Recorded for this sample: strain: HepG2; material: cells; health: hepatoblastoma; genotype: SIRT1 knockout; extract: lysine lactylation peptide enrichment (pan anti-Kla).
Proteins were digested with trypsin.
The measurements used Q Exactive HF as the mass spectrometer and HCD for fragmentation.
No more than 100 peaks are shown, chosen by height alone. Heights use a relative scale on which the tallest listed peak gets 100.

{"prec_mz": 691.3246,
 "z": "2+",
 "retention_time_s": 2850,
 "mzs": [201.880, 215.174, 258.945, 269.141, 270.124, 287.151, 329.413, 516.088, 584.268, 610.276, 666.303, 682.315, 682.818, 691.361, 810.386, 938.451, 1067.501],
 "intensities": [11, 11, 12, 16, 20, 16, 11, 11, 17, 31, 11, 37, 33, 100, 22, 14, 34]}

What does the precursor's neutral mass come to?
Taking the proton mass 1.00728 off the m/z and then multiplying by 2 gives 1380.635 Da.

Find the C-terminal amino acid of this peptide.
Arginine, i.e. R.

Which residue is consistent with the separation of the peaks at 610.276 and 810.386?
Gap of 200.110 observed, consistent with residue mass 200.116 for lysine (K) with lactylation.

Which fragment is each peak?
* 610.276 = y4
* 810.386 = y5 +K(+72.02)
* 938.451 = y6 +Q
* 1067.501 = y7 +E
* 287.151 = a2
* 682.315 = precursor-18(2+)
* 682.818 = precursor-18(2+) isotope

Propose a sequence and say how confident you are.
QWEQK(+72.02)FC(+57.02)QR - 90%

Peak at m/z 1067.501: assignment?
The ion y7 accounts for m/z 1067.501: the last 7 residues (EQKFCQR), charge 1+.

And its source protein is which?
Nuclear receptor corepressor 2 (NCOR2, Q9Y618), residues 293 to 301.

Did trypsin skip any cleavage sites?
No, none.

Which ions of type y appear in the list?
y4, y5, y6 and y7.